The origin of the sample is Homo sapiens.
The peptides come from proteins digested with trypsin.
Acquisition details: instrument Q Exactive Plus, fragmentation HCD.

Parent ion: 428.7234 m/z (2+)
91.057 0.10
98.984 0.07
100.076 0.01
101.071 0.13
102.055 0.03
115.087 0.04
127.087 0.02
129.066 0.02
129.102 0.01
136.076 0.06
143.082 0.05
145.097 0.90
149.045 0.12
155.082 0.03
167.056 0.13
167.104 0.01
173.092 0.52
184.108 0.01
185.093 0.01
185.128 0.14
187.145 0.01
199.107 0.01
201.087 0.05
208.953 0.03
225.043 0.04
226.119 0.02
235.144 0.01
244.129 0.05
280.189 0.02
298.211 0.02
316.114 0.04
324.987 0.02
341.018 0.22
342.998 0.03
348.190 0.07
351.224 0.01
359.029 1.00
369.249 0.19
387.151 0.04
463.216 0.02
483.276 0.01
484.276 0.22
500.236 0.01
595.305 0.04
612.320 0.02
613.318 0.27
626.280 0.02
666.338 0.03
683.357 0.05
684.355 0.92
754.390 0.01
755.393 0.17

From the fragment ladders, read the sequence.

Precursor (2+) at m/z 428.7234: neutral mass 855.432 Da.

Stepping through the y ions from the C-terminus, beginning from water plus a proton (19.018):
y1 185.128: +166.110 = R(+10.01)
y2 298.211: +113.083 = L/I
y3 369.249: +71.038 = A
y4 484.276: +115.027 = D
y5 613.318: +129.042 = E
y6 684.355: +71.037 = A
y7 755.393: +71.038 = A
End of the y ladder to MH+: 101.05 = T

Reading the b ions from the N-terminus, with a proton (1.007) as the start:
b2 173.092: +172.085 = perhaps A + T (order unknown)
b3 244.129: +71.037 = A

The matching sequence is TAAEDAIR(+10.01), which has a calculated mass of 855.433 Da. These steps cannot tell L from I.

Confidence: 0.99
Fragment ions:
* 102.055 = Imm-E
* 115.087 = internal AA-CO
* 143.082 = internal AA
* 145.097 = a2+
* 155.082 = b2-H2O+
* 173.092 = b2+
* 185.128 = y1+
* 201.087 = internal AE
* 226.119 = b3-H2O+
* 244.129 = b3+
* 298.211 = y2+
* 316.114 = internal AED
* 369.249 = y3+
* 387.151 = internal AAED
* 484.276 = y4+
* 595.305 = y5-H2O+
* 613.318 = y5+
* 684.355 = y6+
* 755.393 = y7+